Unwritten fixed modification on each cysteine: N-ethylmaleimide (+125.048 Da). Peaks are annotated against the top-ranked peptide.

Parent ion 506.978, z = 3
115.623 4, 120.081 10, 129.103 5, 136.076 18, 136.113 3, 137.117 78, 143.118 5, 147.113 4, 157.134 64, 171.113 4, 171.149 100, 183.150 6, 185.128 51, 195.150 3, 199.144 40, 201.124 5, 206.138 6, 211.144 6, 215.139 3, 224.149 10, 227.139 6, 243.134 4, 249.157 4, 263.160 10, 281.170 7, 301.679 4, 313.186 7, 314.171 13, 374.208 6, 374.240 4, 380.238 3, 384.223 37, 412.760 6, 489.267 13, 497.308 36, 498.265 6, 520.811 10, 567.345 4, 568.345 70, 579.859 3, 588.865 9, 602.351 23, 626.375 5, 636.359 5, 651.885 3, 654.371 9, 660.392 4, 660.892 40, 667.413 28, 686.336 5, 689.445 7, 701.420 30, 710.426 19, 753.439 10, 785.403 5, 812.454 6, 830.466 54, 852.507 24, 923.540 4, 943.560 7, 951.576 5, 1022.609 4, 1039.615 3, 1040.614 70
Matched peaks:
| m/z | ion |
|---|---|
| 185.128 | y1 +R(+10.01) |
| 313.186 | y2 +Q |
| 384.223 | y3 +A |
| 497.308 | y4 +L |
| 249.157 | y4(2+) |
| 568.345 | y5 +A |
| 667.413 | y6 +V |
| 943.560 | y8 +LY |
| 1040.614 | y9 +P |
| 520.811 | y9(2+) |
| 588.865 | y10(2+) +K(+8.01) |
| 660.892 | y12(2+) +GS |
| 710.426 | y13(2+) +V |
| 199.144 | b2 +VV |
| 689.445 | b7 |
| 852.507 | b8 +Y |
| 951.576 | b9 +V |
| 1022.609 | b10 +A |
| 651.885 | y12-H2O(2+) |
| 701.420 | y13-H2O(2+) |
| 171.149 | a2 |
| 143.118 | internal VA-CO |
| 171.113 | internal VA |
| 183.150 | internal PL-CO |
| 206.138 | internal SK(+8.01)-H2O |
| 211.144 | internal PL |
| 224.149 | internal SK(+8.01) |
| 263.160 | internal GSK(+8.01)-H2O |
| 281.170 | internal GSK(+8.01) |
| 374.208 | internal PLY |
| 380.238 | internal VGSK(+8.01) |
| 136.076 | imm Y |
Leading candidate: VVGSK(+8.01)PLYVALAQR(+10.01)
Estimated confidence: 0.99
Theoretical neutral mass: 1517.9049 Da; Explained intensity: 65%; Bonds covered: 12 of 13; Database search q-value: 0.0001; From protein: Polyadenylate-binding protein (pAbp, P21187); Order taken from the database: G3-S4

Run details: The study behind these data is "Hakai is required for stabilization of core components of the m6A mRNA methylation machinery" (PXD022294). The material is from Drosophila melanogaster. Sample conditions: strain: S2R+; material: cells; silac mix: Hakai knockdown (heavy) vs lacZ control knockdown (light), forward. The protease here was trypsin. MS instrument: Q Exactive Plus | fragmentation: HCD.